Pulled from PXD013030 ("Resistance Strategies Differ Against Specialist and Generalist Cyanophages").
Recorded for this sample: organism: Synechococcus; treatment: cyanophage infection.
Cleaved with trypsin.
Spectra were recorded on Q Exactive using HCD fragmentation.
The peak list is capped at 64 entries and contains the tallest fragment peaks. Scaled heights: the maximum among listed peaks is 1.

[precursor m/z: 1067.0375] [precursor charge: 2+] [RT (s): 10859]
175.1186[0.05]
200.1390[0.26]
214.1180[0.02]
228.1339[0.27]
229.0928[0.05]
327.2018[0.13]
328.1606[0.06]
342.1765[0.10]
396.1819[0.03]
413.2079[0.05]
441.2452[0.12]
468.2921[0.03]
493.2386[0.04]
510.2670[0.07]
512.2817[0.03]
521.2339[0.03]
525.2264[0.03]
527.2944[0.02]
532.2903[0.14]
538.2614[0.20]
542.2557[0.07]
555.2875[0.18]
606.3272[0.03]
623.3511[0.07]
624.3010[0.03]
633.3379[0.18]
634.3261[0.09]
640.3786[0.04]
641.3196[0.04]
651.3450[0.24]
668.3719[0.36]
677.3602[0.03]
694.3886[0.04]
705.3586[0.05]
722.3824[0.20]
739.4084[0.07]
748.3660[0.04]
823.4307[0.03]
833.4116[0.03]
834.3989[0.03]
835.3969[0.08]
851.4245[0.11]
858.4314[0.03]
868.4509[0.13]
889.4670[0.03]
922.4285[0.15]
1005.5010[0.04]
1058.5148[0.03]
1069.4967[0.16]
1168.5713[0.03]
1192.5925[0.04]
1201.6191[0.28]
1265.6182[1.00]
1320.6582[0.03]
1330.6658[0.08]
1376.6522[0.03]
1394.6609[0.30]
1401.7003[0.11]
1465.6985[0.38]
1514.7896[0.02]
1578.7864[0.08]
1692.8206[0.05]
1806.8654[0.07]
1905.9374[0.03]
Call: [Carbamidomethyl]-GIVNNLAEPVFSSDTPM[Oxidation]IR
Confidence: tentative, 60%
Peak assignments: y1 175.1186, a2 200.1390, int(VN) 214.1180, b2 228.1339, int(NN) 229.0928, b3 327.2018, int(VNN) 328.1606, int(NNL) 342.1765, b4 441.2452, y4-CH4SO 468.2921, a5 527.2944, y4 532.2903, b5-NH3 538.2614, b5 555.2875, y11-H2O 2+ 624.3010, y5 633.3379, a6 640.3786, b6-NH3 651.3450, b6 668.3719, b7-NH3 722.3824, b7 739.4084, y6 748.3660, y7 835.3969, b8-NH3 851.4245, y8-CH4SO 858.4314, b8 868.4509, y8 922.4285, y9-CH4SO 1005.5010, prec-NH3 2+ 1058.5148, y9 1069.4967, y10 1168.5713, y11-CH4SO 1201.6191, y11 1265.6182, y12-CH4SO 1330.6658, y12-H2O 1376.6522, y12 1394.6609, y13-CH4SO 1401.7003, y13 1465.6985, y14-CH4SO 1514.7896, y14 1578.7864, y15 1692.8206, y16 1806.8654, y17 1905.9374